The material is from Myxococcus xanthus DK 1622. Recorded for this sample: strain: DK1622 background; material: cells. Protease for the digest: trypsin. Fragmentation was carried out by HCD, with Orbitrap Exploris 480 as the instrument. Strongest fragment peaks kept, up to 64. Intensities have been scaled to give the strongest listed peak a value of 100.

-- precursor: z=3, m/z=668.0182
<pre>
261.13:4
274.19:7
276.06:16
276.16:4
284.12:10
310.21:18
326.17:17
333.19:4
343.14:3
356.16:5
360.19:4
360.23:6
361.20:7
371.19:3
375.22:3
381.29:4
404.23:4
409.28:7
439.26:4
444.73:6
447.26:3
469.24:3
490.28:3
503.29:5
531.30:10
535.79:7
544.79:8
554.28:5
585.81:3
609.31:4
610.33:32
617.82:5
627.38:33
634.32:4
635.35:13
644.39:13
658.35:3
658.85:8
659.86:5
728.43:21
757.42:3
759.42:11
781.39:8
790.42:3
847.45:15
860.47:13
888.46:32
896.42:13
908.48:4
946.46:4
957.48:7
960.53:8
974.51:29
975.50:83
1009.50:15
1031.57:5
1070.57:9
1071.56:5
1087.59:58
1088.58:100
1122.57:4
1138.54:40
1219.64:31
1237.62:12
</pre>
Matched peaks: y2 = 274.19, y11 = 1219.64, y11^2 = 610.33, y12^2 = 659.86, b2 = 276.06, y14-NH3^2 = 757.42
Assignment: DC(+57.02)VPLVVPPVTLEGHDVR - 90%
Modifications: carbamidomethylation on C2
Backbone bonds with an ion: 4 of 17
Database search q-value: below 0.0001
Source protein: Acetyltransferase, GNAT family (MXAN_1062, Q1DDF0)
Protein positions: 15-32
Neutral mass: 2001.033 Da
Residues the ladder does not order: D1-C2, V3-V6, P8-D16, V17-R18